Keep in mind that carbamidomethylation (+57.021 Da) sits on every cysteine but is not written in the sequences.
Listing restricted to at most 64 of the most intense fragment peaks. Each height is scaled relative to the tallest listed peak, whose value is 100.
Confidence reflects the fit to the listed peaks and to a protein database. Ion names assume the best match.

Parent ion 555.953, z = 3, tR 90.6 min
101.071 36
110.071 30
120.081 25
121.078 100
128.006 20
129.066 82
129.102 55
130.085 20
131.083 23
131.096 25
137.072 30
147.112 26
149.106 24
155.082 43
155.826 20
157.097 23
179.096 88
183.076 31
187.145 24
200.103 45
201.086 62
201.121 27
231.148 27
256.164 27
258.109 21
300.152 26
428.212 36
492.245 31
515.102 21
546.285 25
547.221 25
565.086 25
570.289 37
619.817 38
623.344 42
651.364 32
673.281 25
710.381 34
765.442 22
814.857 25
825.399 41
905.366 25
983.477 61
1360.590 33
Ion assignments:
  101.071 a2
  110.071 imm(H)
  129.066 b2
  129.102 y1-H2O
  130.085 y1-NH3
  147.112 y1
  200.103 b3
  256.164 int. VVG
  258.109 int. GAE
  300.152 int. AEV
  428.212 b5
  492.245 y9^2+
  570.289 y11^2+
  619.817 y12^2+
  623.344 y5
  710.381 y6
  825.399 y7
  983.477 y9
Best hit: AGAEVVGVSADSPELHK (99%)
Mods: none
Calculated mass: 1664.8370 Da
Bonds covered: 9 of 16
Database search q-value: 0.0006
Protein's organism: Physcomitrium patens
Order taken from the database: A1-G2, E4-V5, G7-V8, S9-A10, P13-H16

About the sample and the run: organism=Physcomitrium patens. Conditions of this sample: material: protonema; treatment: low light; mixed genotypes: wild type background (plastid roGFP2 sensor line) and gr1 knockout. The proteins had been digested by trypsin. Acquisition: HCD on Q Exactive.